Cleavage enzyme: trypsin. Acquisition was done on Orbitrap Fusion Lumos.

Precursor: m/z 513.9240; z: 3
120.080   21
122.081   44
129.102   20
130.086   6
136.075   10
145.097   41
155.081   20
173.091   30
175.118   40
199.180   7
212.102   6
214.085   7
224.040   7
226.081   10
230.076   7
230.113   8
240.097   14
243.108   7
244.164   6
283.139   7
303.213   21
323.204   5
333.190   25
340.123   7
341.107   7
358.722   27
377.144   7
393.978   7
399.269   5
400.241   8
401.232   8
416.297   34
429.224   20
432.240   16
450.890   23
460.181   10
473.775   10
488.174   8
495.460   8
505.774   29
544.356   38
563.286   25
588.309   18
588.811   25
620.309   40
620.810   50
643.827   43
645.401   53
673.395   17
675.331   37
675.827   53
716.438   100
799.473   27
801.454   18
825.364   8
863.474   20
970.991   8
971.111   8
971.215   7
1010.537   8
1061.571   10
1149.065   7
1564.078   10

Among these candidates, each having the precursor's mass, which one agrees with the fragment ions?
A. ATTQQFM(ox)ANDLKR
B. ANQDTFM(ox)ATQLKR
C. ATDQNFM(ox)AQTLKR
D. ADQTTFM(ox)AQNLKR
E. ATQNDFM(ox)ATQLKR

Which one? E, ATQNDFM(ox)ATQLKR. Totals of matched b and y ions: 4 for A, 12 for B, 12 for C, 3 for D and 15 for E.

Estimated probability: 99%
Assigned peaks:
- 120.080: imm. F
- 145.097: a2+
- 155.081: b2-H2O+
- 173.091: b2+
- 175.118: y1+
- 212.102: internal TQ-H2O
- 230.076: internal ND
- 230.113: internal TQ
- 243.108: internal QN
- 283.139: b3-H2O+
- 303.213: y2+
- 323.204: y5++
- 358.722: y6++
- 377.144: internal NDF
- 399.269: y3-NH3+
- 400.241: y7-CH4SO++
- 416.297: y3+
- 432.240: y7++
- 473.775: y8-CH4SO++
- 505.774: y8++
- 544.356: y4+
- 563.286: y9++
- 588.309: y10-CH4SO++
- 588.811: y10-CH4SO++ isotope
- 620.309: y10++
- 620.810: y10++ isotope
- 645.401: y5+
- 675.331: y11-H2O++
- 675.827: y11-NH3++
- 716.438: y6+
- 799.473: y7-CH4SO+
- 863.474: y7+
- 1010.537: y8+
- 1061.571: y9-CH4SO+